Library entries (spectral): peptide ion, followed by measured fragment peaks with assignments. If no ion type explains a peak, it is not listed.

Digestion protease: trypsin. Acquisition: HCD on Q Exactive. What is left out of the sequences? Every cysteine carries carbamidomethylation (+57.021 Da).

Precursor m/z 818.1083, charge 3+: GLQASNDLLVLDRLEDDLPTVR
```text
[171.112,21] "b2"
[175.119,11] "y1"
[200.103,7] "int. QA"
[201.123,4] "int. TV"
[242.149,5] "int. LQ"
[299.171,34] "b3"
[370.208,10] "b4"
[472.288,7] "y4"
[585.371,36] "y5"
[607.332,12] "y10 2+"
[664.843,8] "y11 2+"
[700.399,16] "y6"
[721.385,25] "y12 2+"
[770.919,28] "y13 2+"
[815.432,6] "y7"
[827.461,27] "y14 2+"
[884.004,20] "y15 2+"
[941.517,17] "y16 2+"
[998.539,30] "y17 2+"
[1033.546,7] "y18-NH3 2+"
[1042.055,76] "y18 2+"
[1068.571,6] "y19-H2O 2+"
[1077.573,100] "y19 2+"
[1133.091,21] "y20-NH3 2+"
[1141.602,20] "y20 2+"
```
ID confidence: confident, 99%